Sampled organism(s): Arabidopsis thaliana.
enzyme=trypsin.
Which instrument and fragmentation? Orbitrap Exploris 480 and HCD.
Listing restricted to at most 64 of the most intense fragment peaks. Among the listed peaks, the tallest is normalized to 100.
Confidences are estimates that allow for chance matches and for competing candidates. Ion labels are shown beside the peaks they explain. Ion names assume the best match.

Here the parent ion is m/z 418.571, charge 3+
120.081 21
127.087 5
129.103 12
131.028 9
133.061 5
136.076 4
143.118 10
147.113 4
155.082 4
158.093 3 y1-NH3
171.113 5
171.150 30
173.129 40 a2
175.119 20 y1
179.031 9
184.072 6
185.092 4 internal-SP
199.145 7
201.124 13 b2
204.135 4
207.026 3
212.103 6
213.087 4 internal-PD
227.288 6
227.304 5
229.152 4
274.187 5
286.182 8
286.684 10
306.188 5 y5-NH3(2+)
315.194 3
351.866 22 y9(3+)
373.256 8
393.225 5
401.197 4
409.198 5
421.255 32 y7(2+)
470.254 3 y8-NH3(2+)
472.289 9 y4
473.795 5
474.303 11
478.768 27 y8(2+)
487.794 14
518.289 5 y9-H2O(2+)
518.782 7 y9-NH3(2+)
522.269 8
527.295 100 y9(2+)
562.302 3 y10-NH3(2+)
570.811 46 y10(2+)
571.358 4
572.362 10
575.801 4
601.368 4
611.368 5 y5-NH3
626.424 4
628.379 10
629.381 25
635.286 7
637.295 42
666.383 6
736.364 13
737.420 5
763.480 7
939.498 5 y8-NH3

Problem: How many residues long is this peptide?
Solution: Number of residues: 11.

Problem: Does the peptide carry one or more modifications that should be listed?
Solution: None to report.

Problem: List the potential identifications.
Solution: ISPDNVRPLSR
Conf.: 0.99